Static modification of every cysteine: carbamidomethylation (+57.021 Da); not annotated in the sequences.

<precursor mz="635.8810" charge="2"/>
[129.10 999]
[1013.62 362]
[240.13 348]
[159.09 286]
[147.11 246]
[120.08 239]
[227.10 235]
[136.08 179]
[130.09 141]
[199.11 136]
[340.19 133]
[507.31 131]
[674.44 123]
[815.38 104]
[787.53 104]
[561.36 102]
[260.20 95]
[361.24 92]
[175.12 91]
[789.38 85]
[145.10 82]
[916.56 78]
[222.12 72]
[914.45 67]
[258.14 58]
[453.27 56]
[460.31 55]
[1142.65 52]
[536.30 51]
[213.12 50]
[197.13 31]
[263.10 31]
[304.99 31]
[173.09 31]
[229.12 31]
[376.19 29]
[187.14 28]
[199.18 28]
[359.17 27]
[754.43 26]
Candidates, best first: {"KEPEIITVTLK": "99%"}
Modifications: none
Chemical formula: C58H103N13O18
Calculated monoisotopic mass: 1269.7544 Da
Mass error: -5.5 ppm
Backbone bonds with an ion: 10 of 10
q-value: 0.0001
Source protein: Afadin (Afdn, Q9QZQ1)
Position in protein: 1003-1013
Species: Mus musculus
Precursor neutral mass: 1269.747 Da
Order taken from the database: none
Interpreted peaks:
[129.10 999] (y1-H2O)
[1013.62 362] (y9)
[240.13 348] (b2-H2O)
[159.09 286] (none)
[147.11 246] (y1)
[120.08 239] (none)
[227.10 235] (none)
[136.08 179] (none)
[130.09 141] (y1-NH3)
[199.11 136] (none)
[340.19 133] (internal PEI)
[507.31 131] (y9^2)
[674.44 123] (y6)
[815.38 104] (none)
[787.53 104] (y7)
[561.36 102] (y5)
[260.20 95] (y2)
[361.24 92] (y3)
[175.12 91] (none)
[789.38 85] (none)
[145.10 82] (none)
[916.56 78] (y8)
[222.12 72] (none)
[914.45 67] (none)
[258.14 58] (b2)
[453.27 56] (internal PEII)
[460.31 55] (y4)
[1142.65 52] (y10)
[536.30 51] (none)
[213.12 50] (none)
[197.13 31] (none)
[263.10 31] (none)
[304.99 31] (none)
[173.09 31] (none)
[229.12 31] (none)
[376.19 29] (none)
[187.14 28] (none)
[199.18 28] (none)
[359.17 27] (none)
[754.43 26] (none)

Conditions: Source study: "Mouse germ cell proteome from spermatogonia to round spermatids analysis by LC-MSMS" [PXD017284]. The sample under study is from Mus musculus. The sample: material: male germ cells; fraction: fraction 2. Protein digestion was performed with trypsin. Precursors were fragmented using HCD; instrument: Q Exactive HF.